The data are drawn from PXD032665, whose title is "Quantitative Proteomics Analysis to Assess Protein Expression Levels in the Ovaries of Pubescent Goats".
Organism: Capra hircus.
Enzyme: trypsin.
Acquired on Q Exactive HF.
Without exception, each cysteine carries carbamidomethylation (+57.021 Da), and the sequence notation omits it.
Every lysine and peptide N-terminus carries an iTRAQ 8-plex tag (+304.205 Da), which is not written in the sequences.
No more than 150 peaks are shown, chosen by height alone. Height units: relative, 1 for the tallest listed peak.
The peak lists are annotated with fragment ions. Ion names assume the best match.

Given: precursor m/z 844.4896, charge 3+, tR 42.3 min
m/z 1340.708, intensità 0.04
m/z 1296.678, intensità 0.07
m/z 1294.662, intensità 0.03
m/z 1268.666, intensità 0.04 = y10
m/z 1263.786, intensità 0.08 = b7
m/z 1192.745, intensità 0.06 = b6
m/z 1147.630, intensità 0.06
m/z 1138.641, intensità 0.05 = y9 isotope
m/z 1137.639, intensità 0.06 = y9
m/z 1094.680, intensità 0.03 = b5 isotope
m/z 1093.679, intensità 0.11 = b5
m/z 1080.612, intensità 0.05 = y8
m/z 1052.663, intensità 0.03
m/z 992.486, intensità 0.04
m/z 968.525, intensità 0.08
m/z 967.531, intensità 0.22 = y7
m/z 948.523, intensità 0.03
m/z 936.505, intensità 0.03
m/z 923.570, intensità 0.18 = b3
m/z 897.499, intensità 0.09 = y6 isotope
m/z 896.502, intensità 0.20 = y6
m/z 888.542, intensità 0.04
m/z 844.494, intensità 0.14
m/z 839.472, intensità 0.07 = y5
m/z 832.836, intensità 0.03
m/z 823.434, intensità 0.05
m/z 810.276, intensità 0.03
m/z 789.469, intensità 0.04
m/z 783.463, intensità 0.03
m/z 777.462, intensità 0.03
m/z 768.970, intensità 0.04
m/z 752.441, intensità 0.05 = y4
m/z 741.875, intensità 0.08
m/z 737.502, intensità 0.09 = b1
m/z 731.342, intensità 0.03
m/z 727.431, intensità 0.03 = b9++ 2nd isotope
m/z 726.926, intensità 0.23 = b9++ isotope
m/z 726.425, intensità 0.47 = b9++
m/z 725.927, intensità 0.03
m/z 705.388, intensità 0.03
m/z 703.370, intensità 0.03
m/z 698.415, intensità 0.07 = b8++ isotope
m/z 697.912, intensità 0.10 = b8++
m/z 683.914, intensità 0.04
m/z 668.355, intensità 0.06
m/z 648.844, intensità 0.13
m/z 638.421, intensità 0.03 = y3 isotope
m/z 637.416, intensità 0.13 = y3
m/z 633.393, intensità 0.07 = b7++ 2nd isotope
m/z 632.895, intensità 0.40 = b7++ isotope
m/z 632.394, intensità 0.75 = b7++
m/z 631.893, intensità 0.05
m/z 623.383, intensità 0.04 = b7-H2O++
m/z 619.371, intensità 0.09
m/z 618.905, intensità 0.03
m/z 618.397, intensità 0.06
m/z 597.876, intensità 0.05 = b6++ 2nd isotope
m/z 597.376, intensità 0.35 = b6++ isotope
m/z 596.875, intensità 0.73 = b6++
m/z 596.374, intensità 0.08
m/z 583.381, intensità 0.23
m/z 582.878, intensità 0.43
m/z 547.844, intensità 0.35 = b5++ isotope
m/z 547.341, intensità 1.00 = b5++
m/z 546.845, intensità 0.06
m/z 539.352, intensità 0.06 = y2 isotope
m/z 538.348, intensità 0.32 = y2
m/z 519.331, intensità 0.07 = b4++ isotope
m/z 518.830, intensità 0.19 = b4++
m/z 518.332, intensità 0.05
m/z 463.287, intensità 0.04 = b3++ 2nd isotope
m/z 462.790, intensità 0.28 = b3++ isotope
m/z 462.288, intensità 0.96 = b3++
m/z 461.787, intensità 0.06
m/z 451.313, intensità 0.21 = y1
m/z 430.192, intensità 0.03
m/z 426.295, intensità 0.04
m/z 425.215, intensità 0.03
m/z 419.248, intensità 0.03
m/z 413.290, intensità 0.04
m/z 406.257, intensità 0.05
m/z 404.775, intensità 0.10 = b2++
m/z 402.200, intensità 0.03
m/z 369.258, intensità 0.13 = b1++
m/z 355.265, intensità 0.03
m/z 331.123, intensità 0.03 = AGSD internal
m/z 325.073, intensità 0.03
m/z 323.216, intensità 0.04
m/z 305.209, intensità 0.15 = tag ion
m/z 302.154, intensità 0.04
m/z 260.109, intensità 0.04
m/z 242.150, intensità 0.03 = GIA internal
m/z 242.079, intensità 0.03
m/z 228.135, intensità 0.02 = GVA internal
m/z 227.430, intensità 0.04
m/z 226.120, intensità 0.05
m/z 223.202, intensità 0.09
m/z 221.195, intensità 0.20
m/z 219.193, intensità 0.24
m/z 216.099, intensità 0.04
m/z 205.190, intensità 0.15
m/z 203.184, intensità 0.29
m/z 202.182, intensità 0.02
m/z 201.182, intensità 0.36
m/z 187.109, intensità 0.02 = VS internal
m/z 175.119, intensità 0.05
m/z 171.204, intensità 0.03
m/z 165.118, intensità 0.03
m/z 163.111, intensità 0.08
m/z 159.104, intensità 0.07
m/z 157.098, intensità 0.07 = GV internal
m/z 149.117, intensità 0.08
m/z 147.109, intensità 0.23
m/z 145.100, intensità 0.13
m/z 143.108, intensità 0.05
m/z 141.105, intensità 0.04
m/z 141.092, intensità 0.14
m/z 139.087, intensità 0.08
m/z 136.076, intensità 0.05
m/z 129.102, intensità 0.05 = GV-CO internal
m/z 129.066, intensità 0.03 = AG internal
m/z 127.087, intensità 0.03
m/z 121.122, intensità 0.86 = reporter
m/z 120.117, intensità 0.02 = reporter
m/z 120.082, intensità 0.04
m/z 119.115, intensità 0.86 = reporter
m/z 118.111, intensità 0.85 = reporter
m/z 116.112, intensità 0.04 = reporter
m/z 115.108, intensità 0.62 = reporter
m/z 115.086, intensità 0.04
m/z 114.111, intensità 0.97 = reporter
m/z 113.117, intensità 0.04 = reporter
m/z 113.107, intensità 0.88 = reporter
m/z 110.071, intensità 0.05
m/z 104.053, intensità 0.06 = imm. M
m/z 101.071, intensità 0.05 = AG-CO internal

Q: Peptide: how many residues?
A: Number of residues: 17.

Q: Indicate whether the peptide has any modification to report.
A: Nope.

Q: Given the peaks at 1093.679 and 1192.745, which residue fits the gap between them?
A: The observed gap, 99.066, agrees with the residue mass of valine (V), 99.068.

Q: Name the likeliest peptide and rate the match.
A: KADIGVAMGIAGSDVSK (confidence 0.99)

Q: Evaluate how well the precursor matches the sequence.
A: Referenced to the computed m/z of 844.4925, the error is -3.4 ppm.

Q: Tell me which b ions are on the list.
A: b1, b2, b3, b4, b5, b6, b7, b8 and b9.

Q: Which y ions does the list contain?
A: y1, y2, y3, y4, y5, y6, y7, y8, y9 and y10.